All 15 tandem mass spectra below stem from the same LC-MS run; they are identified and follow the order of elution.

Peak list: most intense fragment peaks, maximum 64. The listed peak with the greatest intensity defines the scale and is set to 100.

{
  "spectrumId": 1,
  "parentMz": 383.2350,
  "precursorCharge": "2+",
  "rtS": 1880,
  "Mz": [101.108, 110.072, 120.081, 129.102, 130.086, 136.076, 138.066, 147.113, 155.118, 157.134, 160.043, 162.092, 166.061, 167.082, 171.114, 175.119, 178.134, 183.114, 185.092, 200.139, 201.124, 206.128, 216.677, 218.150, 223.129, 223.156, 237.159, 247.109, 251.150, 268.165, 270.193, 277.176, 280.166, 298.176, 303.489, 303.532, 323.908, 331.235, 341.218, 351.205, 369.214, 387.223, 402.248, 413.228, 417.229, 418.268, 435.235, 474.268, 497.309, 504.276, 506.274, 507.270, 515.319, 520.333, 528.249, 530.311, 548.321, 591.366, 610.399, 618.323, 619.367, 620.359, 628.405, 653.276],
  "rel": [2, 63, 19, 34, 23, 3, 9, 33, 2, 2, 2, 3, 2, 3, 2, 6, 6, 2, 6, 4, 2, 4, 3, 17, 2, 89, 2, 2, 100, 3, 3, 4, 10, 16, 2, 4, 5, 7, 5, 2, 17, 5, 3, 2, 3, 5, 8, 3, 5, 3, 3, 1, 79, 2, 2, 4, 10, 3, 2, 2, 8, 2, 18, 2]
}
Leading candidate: HLPSLAK
Assignment confidence: 99%
Calculated monoisotopic mass: 764.4545 Da
Mass error: +1.3 ppm
Intensity explained: 80%
Backbone bonds with an ion: 6 of 6
Order not fixed by the main ion series: none
Identified fragments: Imm-K 101.108, Imm-H 110.072, y1-H2O 129.102, y1-NH3 130.086, y1 147.113, internal PS-H2O 167.082, internal PS 185.092, y2-H2O 200.139, y2-NH3 201.124, y2 218.150, a2 223.156, b2 251.150, internal LPS-H2O 280.166, internal LPS 298.176, y3 331.235, internal PSLA 369.214, b4-H2O 417.229, y4 418.268, b4 435.235, y5-H2O 497.309, y5 515.319, b5-H2O 530.311, b5 548.321, y6-H2O 610.399, y6 628.405

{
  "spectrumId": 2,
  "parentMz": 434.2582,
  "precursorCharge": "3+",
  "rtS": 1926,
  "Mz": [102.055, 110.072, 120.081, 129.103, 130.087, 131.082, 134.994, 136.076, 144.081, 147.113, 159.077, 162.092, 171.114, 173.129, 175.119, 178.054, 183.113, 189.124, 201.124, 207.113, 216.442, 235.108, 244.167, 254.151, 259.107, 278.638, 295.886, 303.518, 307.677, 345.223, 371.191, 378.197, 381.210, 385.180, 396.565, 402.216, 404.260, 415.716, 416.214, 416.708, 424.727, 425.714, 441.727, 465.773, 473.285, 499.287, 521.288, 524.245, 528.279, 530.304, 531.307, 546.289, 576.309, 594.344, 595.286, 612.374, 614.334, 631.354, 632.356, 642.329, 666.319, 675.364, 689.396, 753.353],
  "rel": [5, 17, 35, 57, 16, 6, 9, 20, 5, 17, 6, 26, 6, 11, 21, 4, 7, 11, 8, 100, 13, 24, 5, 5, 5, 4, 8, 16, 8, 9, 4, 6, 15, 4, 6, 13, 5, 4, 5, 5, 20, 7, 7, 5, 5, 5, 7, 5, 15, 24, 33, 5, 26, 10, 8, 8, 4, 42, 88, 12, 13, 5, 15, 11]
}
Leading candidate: LKEAGLLGDTKR
Assignment confidence: 90%
Calculated monoisotopic mass: 1299.7510 Da
Mass error: +1.3 ppm
Intensity explained: 12%
Backbone bonds with an ion: 7 of 11
Order not fixed by the main ion series: K2-E3, A4-G5, G8-D9, T10-K11
Identified fragments: Imm-E 102.055, y1 175.119, y11+++ 396.565, y3 404.260, y9++ 465.773, b5 499.287, y10-H2O++ 521.288, y5 576.309, y11++ 594.344, b6 612.374, y6 689.396

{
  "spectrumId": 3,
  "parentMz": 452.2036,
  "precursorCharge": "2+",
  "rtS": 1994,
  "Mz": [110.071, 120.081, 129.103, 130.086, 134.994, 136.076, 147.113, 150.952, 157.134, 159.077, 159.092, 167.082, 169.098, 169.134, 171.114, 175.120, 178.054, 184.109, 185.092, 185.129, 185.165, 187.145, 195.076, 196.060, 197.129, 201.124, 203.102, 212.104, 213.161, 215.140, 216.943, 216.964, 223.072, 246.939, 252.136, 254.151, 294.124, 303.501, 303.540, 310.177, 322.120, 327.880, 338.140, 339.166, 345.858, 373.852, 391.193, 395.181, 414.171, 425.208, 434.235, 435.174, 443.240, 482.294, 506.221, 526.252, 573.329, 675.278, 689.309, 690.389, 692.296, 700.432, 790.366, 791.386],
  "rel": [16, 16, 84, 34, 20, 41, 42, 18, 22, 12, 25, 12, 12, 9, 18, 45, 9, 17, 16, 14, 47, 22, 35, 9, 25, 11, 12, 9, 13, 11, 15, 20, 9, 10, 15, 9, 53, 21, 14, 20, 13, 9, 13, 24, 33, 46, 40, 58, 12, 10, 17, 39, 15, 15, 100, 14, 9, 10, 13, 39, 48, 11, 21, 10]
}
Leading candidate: NPWDTDR
Assignment confidence: 98%
Calculated monoisotopic mass: 902.3882 Da
Mass error: +4.9 ppm
Intensity explained: 27%
Backbone bonds with an ion: 5 of 6
Order not fixed by the main ion series: T5-D6
Identified fragments: Imm-W 159.092, y1 175.120, a2 184.109, b2-NH3 195.076, b2 212.104, y5-NH3++ 338.140, y3 391.193, y6++ 395.181, y4 506.221, y5-NH3 675.278, y5 692.296

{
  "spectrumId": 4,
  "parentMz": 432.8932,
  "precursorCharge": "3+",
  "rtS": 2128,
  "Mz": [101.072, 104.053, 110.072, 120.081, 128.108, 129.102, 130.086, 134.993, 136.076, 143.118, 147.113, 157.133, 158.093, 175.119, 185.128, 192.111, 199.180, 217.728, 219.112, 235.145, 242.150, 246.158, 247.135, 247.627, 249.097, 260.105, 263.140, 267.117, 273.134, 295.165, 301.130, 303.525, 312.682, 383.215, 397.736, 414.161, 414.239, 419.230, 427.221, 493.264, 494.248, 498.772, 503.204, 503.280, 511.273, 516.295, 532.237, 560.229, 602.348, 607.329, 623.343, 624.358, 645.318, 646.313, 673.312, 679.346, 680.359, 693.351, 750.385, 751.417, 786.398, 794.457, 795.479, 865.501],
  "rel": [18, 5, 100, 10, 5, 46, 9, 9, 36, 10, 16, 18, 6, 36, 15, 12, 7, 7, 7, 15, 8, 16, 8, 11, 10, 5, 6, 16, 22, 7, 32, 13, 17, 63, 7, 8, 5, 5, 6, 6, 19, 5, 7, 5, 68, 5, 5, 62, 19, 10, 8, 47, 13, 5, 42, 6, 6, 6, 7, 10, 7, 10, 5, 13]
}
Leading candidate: HYMAGILQHAR
Assignment confidence: 99%
Calculated monoisotopic mass: 1295.6557 Da
Mass error: +1.6 ppm
Intensity explained: 69%
Backbone bonds with an ion: 9 of 10
Order not fixed by the main ion series: H1-Y2
Identified fragments: Imm-Q 101.072, Imm-M 104.053, Imm-H 110.072, Imm-Y 136.076, y1-NH3 158.093, y1 175.119, y3++ 192.111, internal LQ 242.150, y2 246.158, y4-NH3++ 247.627, internal MAG 260.105, a2 273.134, b2 301.130, y5++ 312.682, y3 383.215, y7++ 397.736, b3-H2O 414.161, precursor-NH3+++ 427.221, y4-H2O 493.264, y4-NH3 494.248, y9++ 498.772, b4 503.204, y4 511.273, a5 532.237, b5 560.229, y5-NH3 607.329, y5 624.358, a6 645.318, b6 673.312, b7 786.398, y7 794.457, y8 865.501

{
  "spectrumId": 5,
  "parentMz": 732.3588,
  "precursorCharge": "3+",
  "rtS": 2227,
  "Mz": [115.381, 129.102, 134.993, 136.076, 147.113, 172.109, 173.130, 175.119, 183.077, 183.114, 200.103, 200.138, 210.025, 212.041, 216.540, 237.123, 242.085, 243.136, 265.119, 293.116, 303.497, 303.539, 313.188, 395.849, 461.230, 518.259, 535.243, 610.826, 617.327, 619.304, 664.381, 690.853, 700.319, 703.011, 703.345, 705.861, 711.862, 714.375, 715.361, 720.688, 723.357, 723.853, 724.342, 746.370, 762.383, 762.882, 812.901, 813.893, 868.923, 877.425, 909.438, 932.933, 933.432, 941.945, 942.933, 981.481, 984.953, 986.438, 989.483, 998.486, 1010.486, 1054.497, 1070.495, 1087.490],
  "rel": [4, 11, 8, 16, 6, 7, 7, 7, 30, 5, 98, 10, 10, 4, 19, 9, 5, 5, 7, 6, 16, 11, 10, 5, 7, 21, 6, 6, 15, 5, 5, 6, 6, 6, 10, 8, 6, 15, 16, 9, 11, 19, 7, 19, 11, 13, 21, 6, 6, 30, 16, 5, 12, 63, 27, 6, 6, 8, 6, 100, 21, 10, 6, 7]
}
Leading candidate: AQIEETTSDFDREKLQER
Assignment confidence: 90%
Calculated monoisotopic mass: 2194.0502 Da
Mass error: +2.0 ppm
Intensity explained: 49%
Backbone bonds with an ion: 8 of 17
Order not fixed by the main ion series: A1-Q2, S8-D9, F10-E17
Identified fragments: a2 172.109, y1 175.119, b2-NH3 183.077, b2 200.103, internal IE 243.136, b3 313.188, y9++ 610.826, y11-NH3++ 703.345, y11++ 711.862, y12++ 762.383, y12++ M+1 762.882, y13++ 812.901, y14++ 877.425, y15-H2O++ 932.933, y15-NH3++ 933.432, y15++ 941.945, y16-H2O++ 989.483, y16++ 998.486

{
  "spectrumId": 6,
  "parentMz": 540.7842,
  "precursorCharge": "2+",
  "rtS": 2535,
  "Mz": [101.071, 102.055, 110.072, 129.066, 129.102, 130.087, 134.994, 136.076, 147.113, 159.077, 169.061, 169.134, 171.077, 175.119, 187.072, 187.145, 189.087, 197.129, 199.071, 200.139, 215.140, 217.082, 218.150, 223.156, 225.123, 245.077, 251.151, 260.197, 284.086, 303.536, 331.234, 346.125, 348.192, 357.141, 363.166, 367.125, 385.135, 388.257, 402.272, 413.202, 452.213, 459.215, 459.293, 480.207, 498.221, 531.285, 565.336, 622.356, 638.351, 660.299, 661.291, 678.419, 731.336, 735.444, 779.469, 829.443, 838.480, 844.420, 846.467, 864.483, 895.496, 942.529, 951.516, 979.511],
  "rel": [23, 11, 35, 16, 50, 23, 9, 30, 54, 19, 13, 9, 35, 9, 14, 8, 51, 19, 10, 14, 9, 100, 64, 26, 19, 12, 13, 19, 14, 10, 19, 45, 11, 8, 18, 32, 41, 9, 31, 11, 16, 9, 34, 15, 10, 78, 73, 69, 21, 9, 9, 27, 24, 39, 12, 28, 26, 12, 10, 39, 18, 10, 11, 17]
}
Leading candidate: TDELYAQLK
Assignment confidence: 99%
Calculated monoisotopic mass: 1079.5499 Da
Mass error: +3.7 ppm
Intensity explained: 42%
Backbone bonds with an ion: 8 of 8
Order not fixed by the main ion series: none
Identified fragments: Imm-Q 101.071, Imm-E 102.055, y1-H2O 129.102, y1-NH3 130.087, Imm-Y 136.076, y1 147.113, a2 189.087, b2-H2O 199.071, b2 217.082, y2 260.197, b3 346.125, internal LYA 348.192, internal YAQ 363.166, y3 388.257, y4 459.293, y5 622.356, y6 735.444, y7-H2O 846.467, y7 864.483, y8 979.511
Further peaks fit a co-eluting peptide: QGDTLYAIAK (2+, m/z 540.29): y2 218.150, y3 331.234, y4 402.272, y5 565.336, y6 678.419, y7 779.469, y9 951.516

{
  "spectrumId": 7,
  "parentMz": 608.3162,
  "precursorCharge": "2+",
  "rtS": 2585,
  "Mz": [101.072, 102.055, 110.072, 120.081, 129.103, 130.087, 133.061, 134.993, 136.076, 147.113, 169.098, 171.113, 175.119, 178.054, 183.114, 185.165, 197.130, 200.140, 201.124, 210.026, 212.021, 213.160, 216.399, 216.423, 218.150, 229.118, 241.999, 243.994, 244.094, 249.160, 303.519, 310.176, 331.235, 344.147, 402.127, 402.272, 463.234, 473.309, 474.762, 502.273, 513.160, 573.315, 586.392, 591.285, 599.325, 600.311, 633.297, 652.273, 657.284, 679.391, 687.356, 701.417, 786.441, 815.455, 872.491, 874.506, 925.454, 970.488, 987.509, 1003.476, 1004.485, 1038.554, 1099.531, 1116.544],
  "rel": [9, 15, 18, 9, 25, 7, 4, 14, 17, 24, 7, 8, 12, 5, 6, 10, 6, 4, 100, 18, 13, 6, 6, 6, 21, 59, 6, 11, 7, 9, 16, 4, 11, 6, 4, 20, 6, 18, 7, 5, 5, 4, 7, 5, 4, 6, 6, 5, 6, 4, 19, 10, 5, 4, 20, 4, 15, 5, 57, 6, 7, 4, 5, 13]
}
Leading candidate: VEDGNDLAALAK
Assignment confidence: 99%
Calculated monoisotopic mass: 1214.6143 Da
Mass error: +2.9 ppm
Intensity explained: 55%
Backbone bonds with an ion: 11 of 11
Order not fixed by the main ion series: none
Identified fragments: Imm-E 102.055, y1-H2O 129.103, y1-NH3 130.087, y1 147.113, y2-H2O 200.140, a2 201.124, y2 218.150, b2 229.118, y3 331.235, b3 344.147, internal DGND 402.127, y4 402.272, y5 473.309, y6 586.392, y7 701.417, y8 815.455, y9 872.491, y10-NH3 970.488, y10 987.509, y11-NH3 1099.531, y11 1116.544
Further peaks fit a co-eluting peptide: TPRPINMDLVNAQQAR (3+, m/z 608.66): y1 175.119, y4 502.273, b6 679.391, y6 687.356, b8 925.454

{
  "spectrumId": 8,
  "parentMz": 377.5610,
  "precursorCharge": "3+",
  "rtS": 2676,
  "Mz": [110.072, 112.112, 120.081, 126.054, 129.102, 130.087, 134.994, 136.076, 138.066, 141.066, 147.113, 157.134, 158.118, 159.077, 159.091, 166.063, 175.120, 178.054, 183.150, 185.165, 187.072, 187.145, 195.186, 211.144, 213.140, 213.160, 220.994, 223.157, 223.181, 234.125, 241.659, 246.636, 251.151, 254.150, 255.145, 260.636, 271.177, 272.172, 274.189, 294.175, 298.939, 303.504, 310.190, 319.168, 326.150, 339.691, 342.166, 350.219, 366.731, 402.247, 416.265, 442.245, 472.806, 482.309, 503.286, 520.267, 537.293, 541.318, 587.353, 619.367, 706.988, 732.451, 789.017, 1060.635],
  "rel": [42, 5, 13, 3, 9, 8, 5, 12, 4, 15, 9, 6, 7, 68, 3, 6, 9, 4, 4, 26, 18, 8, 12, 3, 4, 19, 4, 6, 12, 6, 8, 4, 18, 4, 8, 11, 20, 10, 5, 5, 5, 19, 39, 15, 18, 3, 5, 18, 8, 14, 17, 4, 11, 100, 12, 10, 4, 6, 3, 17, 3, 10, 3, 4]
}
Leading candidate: DAIVLHPLPR
Assignment confidence: 99%
Calculated monoisotopic mass: 1129.6608 Da
Mass error: +0.3 ppm
Intensity explained: 58%
Backbone bonds with an ion: 7 of 9
Order not fixed by the main ion series: D1-A2, P7-L8
Identified fragments: Imm-H 110.072, a2 159.077, y1 175.120, internal PL-CO 183.150, internal IV-CO 185.165, b2 187.072, internal PL 211.144, internal IV 213.160, internal LH-CO 223.157, y4++ 241.659, internal LH 251.151, y2-NH3 255.145, y2 272.172, y5++ 310.190, internal VLH 350.219, y6++ 366.731, y7++ 416.265, y8++ 472.806, y4 482.309, y5 619.367, y6 732.451

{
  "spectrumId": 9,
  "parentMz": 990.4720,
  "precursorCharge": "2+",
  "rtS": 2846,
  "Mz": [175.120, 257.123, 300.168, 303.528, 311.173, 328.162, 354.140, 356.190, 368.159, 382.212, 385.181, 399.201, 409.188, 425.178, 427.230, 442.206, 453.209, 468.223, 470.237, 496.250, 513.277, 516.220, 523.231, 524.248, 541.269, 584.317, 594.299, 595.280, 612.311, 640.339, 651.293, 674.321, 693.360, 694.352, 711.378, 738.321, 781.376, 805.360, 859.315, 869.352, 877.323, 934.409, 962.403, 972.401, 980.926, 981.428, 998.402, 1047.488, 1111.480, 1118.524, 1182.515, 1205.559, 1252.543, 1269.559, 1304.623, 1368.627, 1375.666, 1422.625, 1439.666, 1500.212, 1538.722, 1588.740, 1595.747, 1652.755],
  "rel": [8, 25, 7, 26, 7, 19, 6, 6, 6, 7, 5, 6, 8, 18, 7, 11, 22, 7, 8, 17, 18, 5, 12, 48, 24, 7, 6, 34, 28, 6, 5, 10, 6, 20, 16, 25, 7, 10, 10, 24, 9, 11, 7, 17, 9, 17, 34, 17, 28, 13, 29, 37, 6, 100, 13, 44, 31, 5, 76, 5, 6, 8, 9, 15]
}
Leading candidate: AANAGGVAVSSLEMSQNSMR
Assignment confidence: 90%
Calculated monoisotopic mass: 1978.9201 Da
Mass error: +4.7 ppm
Intensity explained: 55%
Backbone bonds with an ion: 9 of 19
Order not fixed by the main ion series: A1-N3, S11-M19
Identified fragments: y1 175.120, b3 257.123, a4 300.168, b4 328.162, b5-NH3 368.159, b5 385.181, b6-NH3 425.178, b6 442.206, a7 513.277, b7-NH3 524.248, b7 541.269, a8 584.317, b8-H2O 594.299, b8-NH3 595.280, b8 612.311, b9-H2O 693.360, b9-NH3 694.352, b9 711.378, b10-NH3 781.376, y10 1182.515, y11-NH3 1252.543, y11 1269.559, y12 1368.627, y13-NH3 1422.625, y13 1439.666, y14 1538.722, y15 1595.747, y16 1652.755

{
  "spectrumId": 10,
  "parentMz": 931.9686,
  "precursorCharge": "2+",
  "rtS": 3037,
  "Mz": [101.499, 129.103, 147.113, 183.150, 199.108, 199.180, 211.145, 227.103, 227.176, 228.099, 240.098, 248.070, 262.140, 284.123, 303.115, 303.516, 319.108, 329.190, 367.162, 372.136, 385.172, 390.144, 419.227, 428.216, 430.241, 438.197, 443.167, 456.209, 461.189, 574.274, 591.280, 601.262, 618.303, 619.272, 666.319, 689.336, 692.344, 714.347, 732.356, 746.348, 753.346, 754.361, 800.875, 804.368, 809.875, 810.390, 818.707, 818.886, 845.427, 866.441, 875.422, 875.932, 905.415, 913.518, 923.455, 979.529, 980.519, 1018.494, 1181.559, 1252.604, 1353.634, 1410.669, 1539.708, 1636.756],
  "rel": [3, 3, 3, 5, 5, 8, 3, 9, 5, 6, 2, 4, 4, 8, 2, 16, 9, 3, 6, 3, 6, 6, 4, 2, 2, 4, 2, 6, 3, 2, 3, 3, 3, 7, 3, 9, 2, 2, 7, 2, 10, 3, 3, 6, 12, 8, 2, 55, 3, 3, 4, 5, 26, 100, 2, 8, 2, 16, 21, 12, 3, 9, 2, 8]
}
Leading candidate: ILPEGTAYLTDAGMTGPR
Assignment confidence: 99%
Calculated monoisotopic mass: 1861.9244 Da
Mass error: -0.9 ppm
Intensity explained: 51%
Backbone bonds with an ion: 14 of 17
Order not fixed by the main ion series: G13-M14, G16-R18
Identified fragments: internal LP-CO 183.150, internal PE-CO 199.108, a2 199.180, internal LP 211.145, internal PE 227.103, b2 227.176, internal PEG 284.123, y3 329.190, internal PEGT 385.172, y4 430.241, internal PEGTA 456.209, y11++ 591.280, y6 618.303, internal PEGTAY 619.272, y7 689.336, y8 804.368, y16-H2O++ 809.875, y16++ 818.886, b8 845.427, y17++ 875.422, y9 905.415, precursor-NH3++ 923.455, y10 1018.494, y11 1181.559, y12 1252.604, y13 1353.634, y14 1410.669, y15 1539.708, y16 1636.756

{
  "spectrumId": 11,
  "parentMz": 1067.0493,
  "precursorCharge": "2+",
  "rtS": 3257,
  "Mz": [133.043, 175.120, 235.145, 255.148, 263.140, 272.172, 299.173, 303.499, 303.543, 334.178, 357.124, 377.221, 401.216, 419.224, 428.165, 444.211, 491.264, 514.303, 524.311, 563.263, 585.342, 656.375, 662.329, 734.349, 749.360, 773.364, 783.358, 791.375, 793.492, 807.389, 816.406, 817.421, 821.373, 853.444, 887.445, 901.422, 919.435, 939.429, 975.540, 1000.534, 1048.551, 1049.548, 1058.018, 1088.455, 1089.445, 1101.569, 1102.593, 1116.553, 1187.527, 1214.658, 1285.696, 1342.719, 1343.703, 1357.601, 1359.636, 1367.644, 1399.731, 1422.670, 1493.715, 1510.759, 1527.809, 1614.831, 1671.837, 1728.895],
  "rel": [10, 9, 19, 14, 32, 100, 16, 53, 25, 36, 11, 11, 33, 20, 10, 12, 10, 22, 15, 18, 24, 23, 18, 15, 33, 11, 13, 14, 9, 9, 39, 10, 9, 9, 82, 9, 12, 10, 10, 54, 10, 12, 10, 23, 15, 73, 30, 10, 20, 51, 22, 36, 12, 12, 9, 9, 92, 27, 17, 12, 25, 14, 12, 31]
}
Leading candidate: VYAAGGSQGGALTIAC(+57.02)AALEPR
Assignment confidence: 99%
Calculated monoisotopic mass: 2132.0684 Da
Mass error: +7.3 ppm
Intensity explained: 64%
Backbone bonds with an ion: 20 of 21
Order not fixed by the main ion series: V1-Y2
Identified fragments: Imm-C(cam) 133.043, y1 175.120, a2 235.145, y2-NH3 255.148, b2 263.140, y2 272.172, internal GGAL 299.173, b3 334.178, y3 401.216, y4 514.303, y5 585.342, y6 656.375, b8 734.349, b9-H2O 773.364, b9 791.375, y7 816.406, y8 887.445, b11-H2O 901.422, b11 919.435, y9 1000.534, y10 1101.569, y11 1214.658, y12 1285.696, y13 1342.719, y14 1399.731, y15-NH3 1510.759, y15 1527.809, y16 1614.831, y17 1671.837, y18 1728.895

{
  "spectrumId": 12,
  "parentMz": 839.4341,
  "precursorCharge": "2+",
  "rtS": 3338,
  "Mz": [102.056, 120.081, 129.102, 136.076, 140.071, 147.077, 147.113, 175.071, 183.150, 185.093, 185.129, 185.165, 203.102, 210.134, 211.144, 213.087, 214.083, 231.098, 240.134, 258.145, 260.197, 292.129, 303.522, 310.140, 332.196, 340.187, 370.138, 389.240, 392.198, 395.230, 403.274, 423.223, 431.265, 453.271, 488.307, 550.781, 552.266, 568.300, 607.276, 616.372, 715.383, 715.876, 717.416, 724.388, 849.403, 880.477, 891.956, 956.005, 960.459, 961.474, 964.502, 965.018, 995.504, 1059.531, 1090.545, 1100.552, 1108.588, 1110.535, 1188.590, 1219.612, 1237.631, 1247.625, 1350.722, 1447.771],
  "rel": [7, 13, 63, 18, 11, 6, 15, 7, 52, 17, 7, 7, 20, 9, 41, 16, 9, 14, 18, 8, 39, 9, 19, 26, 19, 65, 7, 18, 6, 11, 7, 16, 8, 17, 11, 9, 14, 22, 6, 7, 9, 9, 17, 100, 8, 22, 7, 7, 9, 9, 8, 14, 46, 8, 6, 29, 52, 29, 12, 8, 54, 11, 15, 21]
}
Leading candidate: ETPLELDYTQVEKI
Assignment confidence: 99%
Calculated monoisotopic mass: 1676.8509 Da
Mass error: +1.6 ppm
Intensity explained: 65%
Backbone bonds with an ion: 11 of 13
Order not fixed by the main ion series: E1-T2, K13-I14
Identified fragments: a1 102.056, Imm-Y 136.076, internal PL-CO 183.150, a2 203.102, internal PL 211.144, b2-H2O 213.087, b2 231.098, internal EK-H2O 240.134, internal EK 258.145, y2 260.197, b3-H2O 310.140, internal PLE 340.187, y3 389.240, b4-H2O 423.223, internal PLEL 453.271, y4 488.307, b5-H2O 552.266, internal PLELD 568.300, y5 616.372, y12-H2O++ 715.383, y12-NH3++ 715.876, y6 717.416, y12++ 724.388, y7 880.477, y8 995.504, y9 1108.588, y10-H2O 1219.612, y10 1237.631, y11 1350.722, y12 1447.771

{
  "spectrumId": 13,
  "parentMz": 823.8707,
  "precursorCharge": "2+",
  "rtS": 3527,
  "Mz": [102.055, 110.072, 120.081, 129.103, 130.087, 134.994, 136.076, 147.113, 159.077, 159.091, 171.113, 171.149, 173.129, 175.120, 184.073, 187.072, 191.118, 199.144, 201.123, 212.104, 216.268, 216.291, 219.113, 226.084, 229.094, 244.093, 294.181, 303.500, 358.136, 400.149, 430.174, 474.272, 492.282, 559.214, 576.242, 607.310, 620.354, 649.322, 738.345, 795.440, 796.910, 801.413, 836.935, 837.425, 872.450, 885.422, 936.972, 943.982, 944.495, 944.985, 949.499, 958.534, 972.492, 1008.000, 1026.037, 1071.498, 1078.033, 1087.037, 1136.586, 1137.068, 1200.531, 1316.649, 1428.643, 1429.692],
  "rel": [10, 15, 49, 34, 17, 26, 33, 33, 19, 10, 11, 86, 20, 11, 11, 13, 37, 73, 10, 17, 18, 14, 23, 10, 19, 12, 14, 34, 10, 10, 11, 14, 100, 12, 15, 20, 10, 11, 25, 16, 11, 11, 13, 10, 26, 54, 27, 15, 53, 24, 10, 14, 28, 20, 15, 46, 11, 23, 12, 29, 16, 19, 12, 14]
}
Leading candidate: AFNNEWFMDPTFK
Assignment confidence: 99%
Calculated monoisotopic mass: 1645.7235 Da
Mass error: +2.0 ppm
Intensity explained: 38%
Backbone bonds with an ion: 9 of 12
Order not fixed by the main ion series: A1-F2, P10-T11
Identified fragments: Imm-E 102.055, Imm-F 120.081, y1-H2O 129.103, y1-NH3 130.087, y1 147.113, Imm-W 159.091, a2 191.118, b2 219.113, y2 294.181, internal NNE 358.136, b4-NH3 430.174, y4-H2O 474.272, y4 492.282, b5-NH3 559.214, b5 576.242, y5 607.310, y6 738.345, y7 885.422, y8 1071.498, y9 1200.531

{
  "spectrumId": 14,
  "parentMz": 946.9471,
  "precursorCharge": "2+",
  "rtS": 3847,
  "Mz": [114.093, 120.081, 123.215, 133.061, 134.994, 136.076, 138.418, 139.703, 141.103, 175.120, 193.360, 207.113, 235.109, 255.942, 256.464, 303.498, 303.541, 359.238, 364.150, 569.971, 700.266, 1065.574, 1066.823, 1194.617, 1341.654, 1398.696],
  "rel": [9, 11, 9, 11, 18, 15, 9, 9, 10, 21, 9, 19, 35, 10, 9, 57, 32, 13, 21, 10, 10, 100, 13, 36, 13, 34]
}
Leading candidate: AYEMGFEPFYIADLAR
Assignment confidence: 90%
Calculated monoisotopic mass: 1891.8815 Da
Mass error: -1.0 ppm
Intensity explained: 56%
Backbone bonds with an ion: 7 of 15
Order not fixed by the main ion series: A1-Y2, G5-F6, P8-D13, L14-A15
Identified fragments: Imm-F 120.081, Imm-Y 136.076, y1 175.120, a2 207.113, b2 235.109, y3 359.238, b3 364.150, y9 1065.574, y10 1194.617, y12 1398.696

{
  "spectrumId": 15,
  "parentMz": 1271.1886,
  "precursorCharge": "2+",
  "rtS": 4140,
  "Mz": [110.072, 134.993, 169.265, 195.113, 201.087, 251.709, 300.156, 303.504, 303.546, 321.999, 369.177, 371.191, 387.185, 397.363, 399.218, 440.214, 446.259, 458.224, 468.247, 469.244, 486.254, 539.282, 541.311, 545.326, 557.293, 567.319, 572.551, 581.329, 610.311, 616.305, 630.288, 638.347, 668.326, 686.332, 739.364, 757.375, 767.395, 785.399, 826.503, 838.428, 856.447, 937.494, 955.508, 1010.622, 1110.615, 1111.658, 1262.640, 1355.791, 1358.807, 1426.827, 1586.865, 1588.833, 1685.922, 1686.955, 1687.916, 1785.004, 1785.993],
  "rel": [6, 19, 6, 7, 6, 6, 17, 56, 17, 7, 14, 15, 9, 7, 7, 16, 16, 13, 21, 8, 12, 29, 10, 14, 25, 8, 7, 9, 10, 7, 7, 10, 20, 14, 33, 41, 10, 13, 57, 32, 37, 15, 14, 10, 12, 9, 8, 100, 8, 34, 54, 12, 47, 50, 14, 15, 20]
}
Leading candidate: AEVAGVETVVC(+57.02)APFTALPALVEAVK
Assignment confidence: 99%
Calculated monoisotopic mass: 2540.3560 Da
Mass error: +2.6 ppm
Intensity explained: 55%
Backbone bonds with an ion: 13 of 24
Order not fixed by the main ion series: A1-E2, G5-T8, P13-F14, A16-L17, P18-L20, E22-K25
Identified fragments: b2 201.087, b3 300.156, b4 371.191, internal GVET 387.185, y4 446.259, y5 545.326, internal PALVEA 581.329, b8-H2O 739.364, b8 757.375, y8 826.503, b9-H2O 838.428, b9 856.447, b10-H2O 937.494, b10 955.508, y10 1010.622, y11 1111.658, y13 1355.791, y14 1426.827, y15 1586.865, y16 1685.922, y17 1785.004, y17 M+1 1785.993

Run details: Sample origin: Cohnella sp. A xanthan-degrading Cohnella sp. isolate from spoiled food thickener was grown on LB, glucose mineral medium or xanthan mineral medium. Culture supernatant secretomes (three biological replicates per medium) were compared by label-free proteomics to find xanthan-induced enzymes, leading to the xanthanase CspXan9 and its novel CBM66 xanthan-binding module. Recorded for this sample: strain: 56 VKM B-36720; genome: JAZDQE000000000; material: culture supernatant (secretome); extract: in-gel tryptic digest. Peptides were generated by digestion with trypsin. Measured on Q Exactive HF (HCD).